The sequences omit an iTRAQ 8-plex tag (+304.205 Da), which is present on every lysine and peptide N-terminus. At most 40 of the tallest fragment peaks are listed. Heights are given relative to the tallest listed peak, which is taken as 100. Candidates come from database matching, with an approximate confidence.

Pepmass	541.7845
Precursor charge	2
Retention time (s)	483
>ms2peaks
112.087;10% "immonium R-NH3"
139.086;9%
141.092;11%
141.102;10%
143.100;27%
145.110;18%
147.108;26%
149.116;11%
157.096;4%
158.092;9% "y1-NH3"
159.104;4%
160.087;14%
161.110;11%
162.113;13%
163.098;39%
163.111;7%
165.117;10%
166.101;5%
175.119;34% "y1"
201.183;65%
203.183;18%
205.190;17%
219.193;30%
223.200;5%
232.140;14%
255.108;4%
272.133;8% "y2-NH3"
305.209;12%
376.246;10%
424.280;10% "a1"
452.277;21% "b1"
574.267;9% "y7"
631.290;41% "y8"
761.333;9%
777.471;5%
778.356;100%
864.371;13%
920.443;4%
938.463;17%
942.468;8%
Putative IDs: {"FGGGGGGNR": "90%"}
Modified residues: only the fixed ones
Calculated monoisotopic mass: 1081.5572 Da
Precursor error: -2.5 ppm
Share of listed intensity explained: 20%
Bond coverage: 3 of 8
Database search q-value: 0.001
Protein match: RNA helicase (A0A3Q1FH82)
Residues: 22-30
Organism: Acanthochromis polyacanthus
Measured neutral mass: 1081.554 Da
Order taken from the database: G3-N8

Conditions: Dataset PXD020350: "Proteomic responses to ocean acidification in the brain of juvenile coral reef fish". The sample was taken from Acanthochromis polyacanthus. Recorded for this sample: material: whole brain; time: juvenile, 5 weeks old; extract: protein, tryptic peptides, SCX fractionated; mixed channels: control and elevated CO2 (short-term, long-term, inter-generational) for sensitive and tolerant parental phenotypes. The peptides result from digestion with trypsin. Acquired on Q Exactive HF.